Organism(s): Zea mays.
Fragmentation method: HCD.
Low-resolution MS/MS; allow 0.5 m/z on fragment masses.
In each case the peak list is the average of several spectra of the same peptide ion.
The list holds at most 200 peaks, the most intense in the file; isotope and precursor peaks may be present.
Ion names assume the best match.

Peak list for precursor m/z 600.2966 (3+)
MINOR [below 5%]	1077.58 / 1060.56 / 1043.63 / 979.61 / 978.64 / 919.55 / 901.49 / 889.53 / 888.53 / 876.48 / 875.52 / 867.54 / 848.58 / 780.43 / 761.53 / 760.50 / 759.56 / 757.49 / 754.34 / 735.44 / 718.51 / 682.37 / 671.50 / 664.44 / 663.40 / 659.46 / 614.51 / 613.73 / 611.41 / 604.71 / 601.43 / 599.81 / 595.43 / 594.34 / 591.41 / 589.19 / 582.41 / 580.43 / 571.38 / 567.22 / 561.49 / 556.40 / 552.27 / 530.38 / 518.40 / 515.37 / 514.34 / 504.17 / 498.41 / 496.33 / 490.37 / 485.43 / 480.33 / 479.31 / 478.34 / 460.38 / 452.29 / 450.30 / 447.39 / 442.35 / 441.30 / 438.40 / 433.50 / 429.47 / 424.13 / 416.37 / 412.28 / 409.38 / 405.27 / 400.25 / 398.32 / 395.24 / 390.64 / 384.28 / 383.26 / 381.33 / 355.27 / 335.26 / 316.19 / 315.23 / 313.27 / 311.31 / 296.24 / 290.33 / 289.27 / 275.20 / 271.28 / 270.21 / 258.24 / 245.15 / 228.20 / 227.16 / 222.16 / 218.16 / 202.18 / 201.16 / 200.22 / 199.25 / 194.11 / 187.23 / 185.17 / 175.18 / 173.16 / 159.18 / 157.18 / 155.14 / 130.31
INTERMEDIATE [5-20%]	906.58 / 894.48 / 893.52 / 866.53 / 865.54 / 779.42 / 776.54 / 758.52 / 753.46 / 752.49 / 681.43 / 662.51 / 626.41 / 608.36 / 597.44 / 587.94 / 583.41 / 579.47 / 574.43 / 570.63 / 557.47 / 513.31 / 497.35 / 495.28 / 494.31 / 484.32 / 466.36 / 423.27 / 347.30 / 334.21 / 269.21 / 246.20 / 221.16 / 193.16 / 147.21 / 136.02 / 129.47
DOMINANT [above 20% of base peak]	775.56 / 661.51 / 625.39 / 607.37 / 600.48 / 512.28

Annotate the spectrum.
y1 at 147.21 | y2 at 246.20 | y3 at 347.30 | y4 at 460.38 | y5 at 574.43 | y6 at 661.51 | y7 at 775.56 | y8 at 906.58 | y10 at 1077.58 | y11++ at 587.94 | b4 at 441.30 | b4++ at 221.16 | b5 at 512.28 | b6 at 625.39 | b6++ at 313.27 | b8 at 779.42 | b9 at 893.52 | b9++ at 447.39 | y5-H2O at 556.40 | y7-H2O at 757.49 | y7-NH3 at 758.52 | b4-H2O at 423.27 | b5-H2O at 494.31 | b6-H2O at 607.37 | b9-H2O at 875.52 | a5 at 484.32 | y16+++ or y5-NH3 at 557.47 | b4-H2O M+1 at 424.13 | b5-H2O M+1 at 495.28 | b5 M+1 at 513.31 | b6-H2O M+1 at 608.36 | b6 M+1 at 626.41 | y6 M+1 at 662.51 | y7-NH3 M+1 at 759.56 | y7 M+1 at 776.54 | b8 M+1 at 780.43 | b9 M+1 at 894.48

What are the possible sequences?
  ESSHALPGNMNSNLTVK [almost certain, 99%]

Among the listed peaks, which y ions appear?
y1, y2, y3, y4, y5, y6, y7, y8, y10 and y11.